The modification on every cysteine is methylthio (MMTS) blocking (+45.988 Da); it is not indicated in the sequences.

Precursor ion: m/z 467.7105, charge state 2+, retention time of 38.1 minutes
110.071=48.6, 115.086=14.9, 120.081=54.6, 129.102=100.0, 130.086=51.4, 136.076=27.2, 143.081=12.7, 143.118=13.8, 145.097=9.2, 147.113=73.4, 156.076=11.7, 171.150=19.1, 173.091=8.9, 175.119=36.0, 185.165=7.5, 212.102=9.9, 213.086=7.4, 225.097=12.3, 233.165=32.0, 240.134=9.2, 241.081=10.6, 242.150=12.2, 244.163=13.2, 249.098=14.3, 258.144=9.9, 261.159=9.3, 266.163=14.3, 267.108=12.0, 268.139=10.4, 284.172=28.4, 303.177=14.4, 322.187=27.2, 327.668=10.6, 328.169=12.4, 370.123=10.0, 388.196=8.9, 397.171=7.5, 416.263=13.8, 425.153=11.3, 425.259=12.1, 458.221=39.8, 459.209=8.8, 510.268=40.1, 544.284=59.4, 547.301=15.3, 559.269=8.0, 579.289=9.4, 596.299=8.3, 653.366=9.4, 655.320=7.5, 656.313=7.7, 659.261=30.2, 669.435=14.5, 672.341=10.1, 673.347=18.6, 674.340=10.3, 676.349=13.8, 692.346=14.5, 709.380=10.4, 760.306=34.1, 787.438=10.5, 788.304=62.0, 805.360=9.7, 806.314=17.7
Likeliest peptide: [-17.0265]-QRLECEK
Conf.: probable
Modified residues: cyclisation to pyroglutamate on the N-terminus; Elemental formula: C37H63N11O13S2; Precursor error: +1.7 ppm; Share of listed intensity explained: 33%; Taxon: Rattus norvegicus; Measured neutral mass: 933.406 Da; Stretches of unproven order: Q1-R2, L3-E4
Peaks accounted for: y1-H2O (129.102) | y1-NH3 (130.086) | y1 (147.113) | y2-H2O (258.144) | b2 (268.139) | y3 (425.153) | b4 (510.268) | b5 (659.261) | a6 (760.306) | b6 (788.304) | y6-H2O (805.360)

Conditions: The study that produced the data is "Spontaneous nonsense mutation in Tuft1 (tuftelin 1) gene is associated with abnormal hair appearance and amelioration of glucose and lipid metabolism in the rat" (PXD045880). This sample is of Rattus norvegicus origin. Conditions of this sample: strain: BXH6 recombinant inbred; material: liver; genotype: wild type. Digestion: trypsin. Instrument: Orbitrap Exploris 480, HCD.